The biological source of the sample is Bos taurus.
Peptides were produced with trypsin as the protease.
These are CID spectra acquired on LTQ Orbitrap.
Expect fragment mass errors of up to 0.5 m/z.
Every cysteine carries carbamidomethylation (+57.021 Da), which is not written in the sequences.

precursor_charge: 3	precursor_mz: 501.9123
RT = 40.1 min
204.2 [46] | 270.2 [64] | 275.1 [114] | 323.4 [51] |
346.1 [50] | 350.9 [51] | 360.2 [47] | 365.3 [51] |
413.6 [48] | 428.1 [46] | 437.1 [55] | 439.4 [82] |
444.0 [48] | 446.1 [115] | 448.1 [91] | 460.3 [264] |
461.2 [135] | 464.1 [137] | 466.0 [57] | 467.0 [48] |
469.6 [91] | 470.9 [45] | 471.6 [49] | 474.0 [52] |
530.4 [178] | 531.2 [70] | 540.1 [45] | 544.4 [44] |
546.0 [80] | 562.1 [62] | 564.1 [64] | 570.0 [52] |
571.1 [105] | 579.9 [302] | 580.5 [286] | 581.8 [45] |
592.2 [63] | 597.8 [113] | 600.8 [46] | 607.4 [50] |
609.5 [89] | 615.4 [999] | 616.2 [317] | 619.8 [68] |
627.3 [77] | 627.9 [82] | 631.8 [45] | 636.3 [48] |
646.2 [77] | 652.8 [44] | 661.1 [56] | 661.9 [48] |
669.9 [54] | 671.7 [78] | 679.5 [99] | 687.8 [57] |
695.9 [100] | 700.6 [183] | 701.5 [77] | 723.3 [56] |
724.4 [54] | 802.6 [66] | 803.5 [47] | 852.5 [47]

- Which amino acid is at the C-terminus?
  K = lysine.

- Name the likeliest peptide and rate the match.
  1) NCAVNGAGDKGEIAK (prob. 98%)

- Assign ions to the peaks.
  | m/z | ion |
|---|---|
| 275.1 | b2 |
| 346.1 | b3 |
| 460.3 | y4 |
| 530.4 | y11 2+ |
| 579.9 | y12 2+ |
| 615.4 | y13 2+ |
| 679.5 | b14 2+ |

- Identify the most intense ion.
  The ion observed at m/z 615.4 is y13 2+. It represents the last 13 residues (AVNGAGDKGEIAK), charge 2+.

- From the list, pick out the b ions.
  b2, b3 and b14.

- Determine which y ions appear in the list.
  y4, y11, y12 and y13.